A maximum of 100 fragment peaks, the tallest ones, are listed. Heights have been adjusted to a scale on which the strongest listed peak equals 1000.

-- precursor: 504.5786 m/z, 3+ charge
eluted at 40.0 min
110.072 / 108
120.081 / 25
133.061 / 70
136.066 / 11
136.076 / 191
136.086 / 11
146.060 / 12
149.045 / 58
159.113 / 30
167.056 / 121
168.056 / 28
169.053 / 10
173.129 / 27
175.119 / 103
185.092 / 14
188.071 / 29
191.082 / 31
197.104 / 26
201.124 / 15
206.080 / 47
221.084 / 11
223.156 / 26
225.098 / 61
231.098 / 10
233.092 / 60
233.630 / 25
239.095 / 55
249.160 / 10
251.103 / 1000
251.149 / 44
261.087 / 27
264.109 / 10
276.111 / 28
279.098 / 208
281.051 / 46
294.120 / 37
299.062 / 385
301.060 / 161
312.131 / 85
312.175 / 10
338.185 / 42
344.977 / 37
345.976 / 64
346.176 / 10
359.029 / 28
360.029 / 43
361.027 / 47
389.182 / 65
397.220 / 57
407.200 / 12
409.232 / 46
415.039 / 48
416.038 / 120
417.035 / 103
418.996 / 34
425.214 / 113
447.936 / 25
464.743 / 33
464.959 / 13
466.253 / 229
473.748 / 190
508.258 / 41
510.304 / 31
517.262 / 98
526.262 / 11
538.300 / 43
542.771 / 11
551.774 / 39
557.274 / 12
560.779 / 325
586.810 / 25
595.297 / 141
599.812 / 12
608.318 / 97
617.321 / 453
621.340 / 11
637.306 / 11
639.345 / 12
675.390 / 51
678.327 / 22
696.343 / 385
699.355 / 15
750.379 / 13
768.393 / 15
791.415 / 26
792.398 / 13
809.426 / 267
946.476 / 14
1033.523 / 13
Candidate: DYLSSHLTEGPHR
ID confidence: confident, 99%
Could also be: nothing close
Mods: none
Elemental formula: C65H98N20O22
Calculated mass: 1510.7165 Da
Error: -1.6 ppm
Protein: Tudor-interacting repair regulator protein (NUDT16L1, Q9BRJ7)
Annotated peaks: 251.103: a2; 617.321: y11++; 696.343: y6; 560.779: y10++; 809.426: y7; 466.253: y4; 279.098: b2; 136.076: Y immonium; 473.748: y8++; 595.297: y5; 425.214: internal-LSSH; 110.072: H immonium; 175.119: y1; 517.262: y9++; 608.318: y11-H2O++; 312.131: internal-SSH; 225.098: internal-SH; 409.232: y3; 251.149: internal-HL; 338.185: internal-SHL; 508.258: y9-H2O++; 551.774: y10-H2O++; 294.120: internal-SSH-H2O; 464.743: y8-H2O++; 173.129: internal-LS-CO; 261.087: b2-H2O; 197.104: internal-SH-CO; 791.415: y7-H2O; 223.156: internal-HL-CO; 233.630: y4++; 678.327: y6-H2O; 201.124: internal-LS; 1033.523: y9; 792.398: y7-NH3; 312.175: y2; 231.098: internal-TE

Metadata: The origin of the sample is Homo sapiens. Fragmentation was carried out by HCD.